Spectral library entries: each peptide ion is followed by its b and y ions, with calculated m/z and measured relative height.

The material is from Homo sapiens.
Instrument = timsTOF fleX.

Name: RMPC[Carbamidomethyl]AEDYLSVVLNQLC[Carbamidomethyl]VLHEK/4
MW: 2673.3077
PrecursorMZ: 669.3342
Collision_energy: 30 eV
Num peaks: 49
273.120 81 b(4)++
276.155 44 y(2)+
288.149 41 b(2)+
308.638 53 b(5)++
373.160 44 b(6)++
385.202 39 b(3)+
393.202 48 y(6)++
413.214 78 y(3)+
430.673 126 b(7)++
449.744 54 y(7)++
512.205 127 b(8)++
513.774 6 y(8)++
526.298 61 y(4)+
545.232 178 b(4)+
568.747 121 b(9)++
570.795 92 y(9)++
612.263 89 b(10)++
616.269 461 b(5)+
625.367 113 y(5)+
627.337 189 y(10)++
661.797 74 b(11)++
676.871 558 y(11)++
711.331 47 b(12)++
726.406 335 y(12)++
745.312 246 b(6)+
767.873 58 b(13)++
769.922 999 y(13)++
785.397 198 y(6)+
824.895 48 b(14)++
826.464 264 y(14)++
860.339 849 b(7)+
888.924 36 b(15)++
898.482 200 y(7)+
907.995 98 y(15)++
965.509 178 y(16)++
1023.402 390 b(8)+
1025.481 18 b(17)++
1026.540 54 y(8)+
1030.030 54 y(17)++
1065.549 38 y(18)++
1136.486 119 b(9)+
1140.583 155 y(9)+
1223.518 29 b(10)+
1253.667 119 y(10)+
1264.608 41 b(21)++
1322.587 14 b(11)+
1352.735 34 y(11)+
1451.804 11 y(12)+
1538.836 6 y(13)+

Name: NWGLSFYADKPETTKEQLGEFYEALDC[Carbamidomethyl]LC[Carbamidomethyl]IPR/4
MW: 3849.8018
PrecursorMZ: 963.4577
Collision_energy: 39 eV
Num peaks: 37
272.172 351 y(2)+
301.130 999 b(2)+
358.151 450 b(3)+
385.256 214 y(3)+
409.704 516 y(6)++
467.218 225 y(7)++
471.235 198 b(4)+
523.760 521 y(8)++
545.286 823 y(4)+
558.267 55 b(5)+
559.278 461 y(9)++
623.800 626 y(10)++
658.370 335 y(5)+
705.331 346 y(11)++
705.336 395 b(6)+
818.401 390 y(6)+
868.399 198 b(7)+
869.925 390 b(15)++
933.428 944 y(7)+
934.447 247 b(16)++
939.436 181 b(8)+
998.476 263 b(17)++
1046.512 291 y(8)+
1055.018 198 b(18)++
1083.529 209 b(19)++
1117.549 615 y(9)+
1148.050 373 b(20)++
1182.558 258 b(10)+
1221.584 318 b(21)++
1222.085 296 y(20)++
1246.592 132 y(10)+
1303.116 489 b(22)++
1367.637 456 b(23)++
1403.156 461 b(24)++
1408.653 154 b(12)+
1409.655 165 y(11)+
1517.211 313 b(26)++

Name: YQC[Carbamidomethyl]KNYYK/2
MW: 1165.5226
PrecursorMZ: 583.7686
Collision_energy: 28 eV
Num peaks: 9
292.129 999 b(2)+
452.160 230 b(3)+
580.255 519 b(4)+
587.282 951 y(4)+
715.377 509 y(5)+
857.361 230 b(6)+
875.408 394 y(6)+
1003.467 144 y(7)+
1020.424 279 b(7)+